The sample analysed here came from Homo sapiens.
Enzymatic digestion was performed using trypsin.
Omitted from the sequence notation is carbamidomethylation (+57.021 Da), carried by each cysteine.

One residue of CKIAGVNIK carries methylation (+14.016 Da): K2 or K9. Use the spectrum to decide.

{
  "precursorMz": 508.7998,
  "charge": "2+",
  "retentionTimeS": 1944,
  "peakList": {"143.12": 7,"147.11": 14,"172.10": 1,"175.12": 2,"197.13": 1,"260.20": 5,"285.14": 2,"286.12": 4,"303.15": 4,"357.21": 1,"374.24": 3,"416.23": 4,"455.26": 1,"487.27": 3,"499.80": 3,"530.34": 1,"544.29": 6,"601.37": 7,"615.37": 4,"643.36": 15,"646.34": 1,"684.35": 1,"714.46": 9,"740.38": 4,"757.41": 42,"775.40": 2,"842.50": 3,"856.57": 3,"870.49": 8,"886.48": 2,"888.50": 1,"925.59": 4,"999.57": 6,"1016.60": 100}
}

The site that agrees with y1+ at 147.11, b6+ at 643.36 and b7+ at 757.41 is K2 and not K9. The answer is K2, corresponding to CK[Methyl]IAGVNIK.

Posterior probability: 0.90
Peak annotations:
mz,ion
1016.60,precursor+
757.41,b7+
643.36,b6+
147.11,y1+
714.46,y7+
870.49,b8+
601.37,y6+
544.29,b5+
260.20,y2+
303.15,b2+
416.23,b3+
740.38,b7-NH3+
286.12,b2-NH3+
615.37,a6+
487.27,b4+
842.50,a8+
374.24,y3+
499.80,precursor-H2O++
856.57,y8+
285.14,b2-H2O+
357.21,y3-NH3+